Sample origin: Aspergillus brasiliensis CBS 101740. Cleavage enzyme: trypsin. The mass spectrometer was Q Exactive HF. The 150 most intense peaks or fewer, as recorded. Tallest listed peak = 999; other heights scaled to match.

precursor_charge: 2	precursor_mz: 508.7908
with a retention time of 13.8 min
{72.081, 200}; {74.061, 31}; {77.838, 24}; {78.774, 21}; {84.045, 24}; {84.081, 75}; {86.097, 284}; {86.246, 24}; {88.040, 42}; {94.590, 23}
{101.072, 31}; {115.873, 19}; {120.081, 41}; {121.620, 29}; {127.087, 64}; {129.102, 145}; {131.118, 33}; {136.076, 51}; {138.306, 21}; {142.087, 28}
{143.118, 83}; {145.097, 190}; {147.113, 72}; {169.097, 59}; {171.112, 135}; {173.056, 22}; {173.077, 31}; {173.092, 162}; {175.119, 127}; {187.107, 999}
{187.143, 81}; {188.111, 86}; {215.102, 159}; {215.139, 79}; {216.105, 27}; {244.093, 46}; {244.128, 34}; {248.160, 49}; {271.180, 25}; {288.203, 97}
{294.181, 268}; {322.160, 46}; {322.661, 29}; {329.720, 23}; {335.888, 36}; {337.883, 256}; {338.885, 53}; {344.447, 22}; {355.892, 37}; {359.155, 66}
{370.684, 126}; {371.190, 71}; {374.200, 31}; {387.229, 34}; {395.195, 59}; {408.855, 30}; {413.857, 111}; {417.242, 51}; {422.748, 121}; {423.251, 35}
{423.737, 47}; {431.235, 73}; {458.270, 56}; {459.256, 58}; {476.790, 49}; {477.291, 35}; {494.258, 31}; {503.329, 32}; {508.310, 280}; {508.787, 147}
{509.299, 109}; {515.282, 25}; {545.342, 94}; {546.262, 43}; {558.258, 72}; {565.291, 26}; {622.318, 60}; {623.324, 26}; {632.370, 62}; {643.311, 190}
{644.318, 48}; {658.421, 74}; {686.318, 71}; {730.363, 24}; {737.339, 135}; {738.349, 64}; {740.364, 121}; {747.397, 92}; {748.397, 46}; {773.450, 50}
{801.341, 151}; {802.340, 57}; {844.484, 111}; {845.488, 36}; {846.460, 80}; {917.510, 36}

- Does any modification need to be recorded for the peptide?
  No, none.

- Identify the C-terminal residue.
  R, that is, arginine.

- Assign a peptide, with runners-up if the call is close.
  TAADIKEIR, probability 0.99

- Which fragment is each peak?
  a1 at 74.061 | imm E-H2O at 84.045 | imm K-NH3 at 84.081 | imm L/I at 86.097 | imm D at 88.040 | a2 at 145.097 | b2 at 173.092 | y1 at 175.119 | b3 at 244.128 | y2-NH3 at 271.180 | y2 at 288.203 | y5++ at 329.720 | b4 at 359.155 | internal AADI at 371.190 | y6++ at 387.229 | y3 at 417.242 | y7++ at 422.748 | y7++ isotope at 423.251 | y8++ at 458.270 | precursor++ at 508.787 | y4 at 545.342 | y5 at 658.421 | y6 at 773.450 | y7 at 844.484 | y7 isotope at 845.488
Looks chimeric with: DVDGAYM[Oxidation]TK (2+, m/z 508.22): y1 at 147.113 | b2 at 215.102 | y2 at 248.160 | y3 at 395.195 | y4 at 558.258 | y6 at 686.318 | y7 at 801.341